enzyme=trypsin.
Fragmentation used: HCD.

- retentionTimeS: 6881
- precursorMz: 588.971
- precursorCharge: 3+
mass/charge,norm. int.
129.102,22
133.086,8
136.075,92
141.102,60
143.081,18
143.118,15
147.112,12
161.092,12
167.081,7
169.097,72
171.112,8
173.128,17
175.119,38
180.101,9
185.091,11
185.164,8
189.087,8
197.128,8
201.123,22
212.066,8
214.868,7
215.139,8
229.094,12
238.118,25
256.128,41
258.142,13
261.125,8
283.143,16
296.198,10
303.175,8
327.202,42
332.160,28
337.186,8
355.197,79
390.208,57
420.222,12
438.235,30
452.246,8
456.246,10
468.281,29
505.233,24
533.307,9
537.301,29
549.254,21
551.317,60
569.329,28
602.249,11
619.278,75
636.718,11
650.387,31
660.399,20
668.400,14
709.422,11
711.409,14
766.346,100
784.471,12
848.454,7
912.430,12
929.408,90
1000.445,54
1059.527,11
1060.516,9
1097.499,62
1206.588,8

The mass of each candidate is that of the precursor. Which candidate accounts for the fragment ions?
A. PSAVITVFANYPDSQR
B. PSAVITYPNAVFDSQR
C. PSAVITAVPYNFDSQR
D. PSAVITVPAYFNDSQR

It is D, PSAVITVPAYFNDSQR.

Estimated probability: 0.99
Labelled peaks:
  766.346 y6
  136.075 immonium Y
  929.408 y7
  355.197 b4
  619.278 y5
  169.097 PA internal
  1097.499 y9
  551.317 b6-H2O
  141.102 PA-CO internal
  390.208 y3
  1000.445 y8
  327.202 a4
  256.128 b3
  175.119 y1
  650.387 b7-H2O
  468.281 b5
  569.329 b6
  332.160 PAY internal
  238.118 b3-H2O
  505.233 y4
  201.123 TV internal
  549.254 y9++
  173.128 TV-CO internal
  143.118 AV-CO internal
  668.400 b7
  258.142 SAV internal
  602.249 y5-NH3
  185.091 b2
  337.186 b4-H2O
  303.175 y2
  197.128 VP internal
  171.112 AV internal
  215.139 IT internal
  167.081 b2-H2O